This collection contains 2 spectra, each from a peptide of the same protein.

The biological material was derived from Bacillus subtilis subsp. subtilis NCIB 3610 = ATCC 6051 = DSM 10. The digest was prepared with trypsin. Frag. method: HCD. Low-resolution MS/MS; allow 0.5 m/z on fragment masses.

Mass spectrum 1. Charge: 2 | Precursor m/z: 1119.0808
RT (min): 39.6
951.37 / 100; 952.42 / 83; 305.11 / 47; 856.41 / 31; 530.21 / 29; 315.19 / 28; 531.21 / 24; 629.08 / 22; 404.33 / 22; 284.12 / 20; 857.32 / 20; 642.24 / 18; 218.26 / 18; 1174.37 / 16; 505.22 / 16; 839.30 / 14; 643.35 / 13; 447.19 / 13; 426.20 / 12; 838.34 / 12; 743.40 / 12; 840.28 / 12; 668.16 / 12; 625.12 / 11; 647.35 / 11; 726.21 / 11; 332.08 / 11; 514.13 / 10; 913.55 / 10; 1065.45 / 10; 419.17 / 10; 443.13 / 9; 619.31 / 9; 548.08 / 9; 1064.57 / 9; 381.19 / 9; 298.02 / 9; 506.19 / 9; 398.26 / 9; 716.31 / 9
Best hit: KADQAQTLGPYIPGEYTVSAK (confident, 99%)
What each peak is:
| m/z | ion |
|---|---|
| 218.26 | y2+ |
| 305.11 | y3+ |
| 404.33 | y4+ |
| 505.22 | y5+ |
| 668.16 | y6+ |
| 951.37 | y9+ |
| 1064.57 | y10+ |
| 315.19 | b3+ |
| 443.13 | b4+ |
| 514.13 | b5+ |
| 642.24 | b6+ |
| 743.40 | b7+ |
| 856.41 | b8+ |
| 913.55 | b9+ |
| 298.02 | b3-NH3+ |
| 426.20 | b4-NH3+ |
| 625.12 | b6-NH3+ |
| 726.21 | b7-NH3+ |
| 838.34 | b8-H2O+ |
| 839.30 | b8-NH3+ |
| 857.32 | b8+ isotope |

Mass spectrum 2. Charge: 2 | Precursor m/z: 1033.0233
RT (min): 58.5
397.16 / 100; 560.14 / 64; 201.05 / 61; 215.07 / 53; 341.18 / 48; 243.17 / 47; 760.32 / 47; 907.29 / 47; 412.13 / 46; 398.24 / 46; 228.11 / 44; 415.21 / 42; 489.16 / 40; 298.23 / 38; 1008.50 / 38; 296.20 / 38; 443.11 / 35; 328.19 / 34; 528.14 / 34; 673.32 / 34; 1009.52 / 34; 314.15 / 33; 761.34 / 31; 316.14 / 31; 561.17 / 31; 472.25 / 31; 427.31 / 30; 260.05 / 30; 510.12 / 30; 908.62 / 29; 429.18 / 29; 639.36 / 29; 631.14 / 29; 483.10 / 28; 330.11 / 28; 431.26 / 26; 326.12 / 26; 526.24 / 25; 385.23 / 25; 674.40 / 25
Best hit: VDLSLEADDVTFSLANDIK (confident, 99%)
What each peak is:
| m/z | ion |
|---|---|
| 260.05 | y2+ |
| 489.16 | y4+ |
| 560.14 | y5+ |
| 673.32 | y6+ |
| 760.32 | y7+ |
| 907.29 | y8+ |
| 1008.50 | y9+ |
| 215.07 | b2+ |
| 328.19 | b3+ |
| 415.21 | b4+ |
| 528.14 | b5+ |
| 397.16 | b4-H2O+ |
| 510.12 | b5-H2O+ |
| 639.36 | b6-H2O+ |
| 561.17 | y5+ isotope |

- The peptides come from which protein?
  Uncharacterized membrane protein YvbJ (yvbJ, O32247).

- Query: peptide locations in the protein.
  KADQAQTLGPYIPGEYTVSAK (196-216), VDLSLEADDVTFSLANDIK (240-258).

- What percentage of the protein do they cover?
  40 of its 605 residues (7%).